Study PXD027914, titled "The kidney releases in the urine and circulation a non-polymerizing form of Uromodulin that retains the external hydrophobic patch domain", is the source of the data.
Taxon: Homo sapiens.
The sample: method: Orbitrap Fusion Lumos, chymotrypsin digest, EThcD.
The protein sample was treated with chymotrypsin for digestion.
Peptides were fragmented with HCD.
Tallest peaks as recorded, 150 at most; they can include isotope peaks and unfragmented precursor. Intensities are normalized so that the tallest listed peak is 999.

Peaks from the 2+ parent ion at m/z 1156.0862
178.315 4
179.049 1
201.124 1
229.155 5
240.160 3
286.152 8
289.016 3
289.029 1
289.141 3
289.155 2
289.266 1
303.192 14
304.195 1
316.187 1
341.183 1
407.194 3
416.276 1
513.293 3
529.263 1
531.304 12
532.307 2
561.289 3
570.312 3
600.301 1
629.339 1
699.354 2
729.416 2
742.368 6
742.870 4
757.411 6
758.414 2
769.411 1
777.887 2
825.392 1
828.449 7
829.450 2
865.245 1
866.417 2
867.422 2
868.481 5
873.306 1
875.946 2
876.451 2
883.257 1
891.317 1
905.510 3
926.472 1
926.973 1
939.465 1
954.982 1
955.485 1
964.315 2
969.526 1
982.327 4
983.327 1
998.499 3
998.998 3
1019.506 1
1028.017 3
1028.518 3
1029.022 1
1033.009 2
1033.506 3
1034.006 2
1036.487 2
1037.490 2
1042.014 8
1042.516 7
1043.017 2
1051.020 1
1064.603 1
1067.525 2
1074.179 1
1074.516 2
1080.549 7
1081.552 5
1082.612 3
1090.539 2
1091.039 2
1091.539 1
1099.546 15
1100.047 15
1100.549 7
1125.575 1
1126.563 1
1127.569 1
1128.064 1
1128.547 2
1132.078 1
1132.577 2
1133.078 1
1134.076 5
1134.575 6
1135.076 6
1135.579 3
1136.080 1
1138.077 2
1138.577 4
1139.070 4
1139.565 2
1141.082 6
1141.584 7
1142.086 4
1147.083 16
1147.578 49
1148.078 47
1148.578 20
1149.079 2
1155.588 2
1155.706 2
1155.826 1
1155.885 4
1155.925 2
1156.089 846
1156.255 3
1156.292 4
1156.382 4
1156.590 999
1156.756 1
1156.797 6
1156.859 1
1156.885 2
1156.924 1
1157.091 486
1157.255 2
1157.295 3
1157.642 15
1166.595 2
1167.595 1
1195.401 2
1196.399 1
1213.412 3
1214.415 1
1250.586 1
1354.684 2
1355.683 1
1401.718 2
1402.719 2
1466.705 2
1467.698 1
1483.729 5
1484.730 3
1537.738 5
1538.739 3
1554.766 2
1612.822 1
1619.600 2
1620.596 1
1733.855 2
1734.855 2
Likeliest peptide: REQREGSLQVGNEAPVTGSSPL
How sure: very high
Could also be: none
Modified residues: none; Theoretical neutral mass: 2310.1564 Da; Precursor error: +0.6 ppm; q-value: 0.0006; From protein: Agrin (AGRN, O00468); Precursor neutral mass: 2310.158 Da; Order not shown by the fragments: R1-E2, Q3-R4, G6-V10, G11-N12, P15-V16
Marked peaks: [(201.124, "SL internal"), (229.155, "y2"), (286.152, "b2"), (316.187, "y3"), (529.263, "PVTGSS internal"), (561.289, "y6"), (570.312, "b4"), (699.354, "b5"), (742.368, "b13²⁺"), (742.870, "b13²⁺ 13C"), (757.411, "y8"), (758.414, "y8 13C"), (777.887, "b14²⁺"), (825.392, "b7-H2O"), (828.449, "y9"), (829.450, "y9 13C"), (875.946, "b16²⁺"), (876.451, "b16²⁺ 13C"), (926.472, "b17²⁺"), (926.973, "b17²⁺ 13C"), (939.465, "b8-NH3"), (954.982, "b18²⁺"), (955.485, "b18²⁺ 13C"), (998.499, "b19²⁺"), (998.998, "b19²⁺ 13C"), (1033.009, "b20-H2O²⁺"), (1033.506, "b20-NH3²⁺"), (1034.006, "b20-NH3²⁺ 13C"), (1042.014, "b20²⁺"), (1042.516, "b20²⁺ 13C"), (1043.017, "b20²⁺ 13C2"), (1067.525, "b9-NH3"), (1090.539, "b21²⁺"), (1091.039, "b21²⁺ 13C"), (1091.539, "b21²⁺ 13C2"), (1128.547, "y12"), (1147.083, "prec-H2O²⁺"), (1147.578, "prec-NH3²⁺"), (1148.078, "prec-NH3²⁺ 13C"), (1148.578, "prec-NH3²⁺ 13C2"), (1149.079, "prec-NH3²⁺ 13C3"), (1156.089, "prec²⁺"), (1166.595, "b10-NH3"), (1167.595, "b10-NH3 13C"), (1354.684, "b12"), (1355.683, "b12 13C"), (1466.705, "b13-NH3"), (1467.698, "b13-NH3 13C"), (1483.729, "b13"), (1484.730, "b13 13C"), (1537.738, "b14-NH3"), (1538.739, "b14-NH3 13C"), (1554.766, "b14"), (1612.822, "y17"), (1733.855, "b16-NH3"), (1734.855, "b16-NH3 13C")]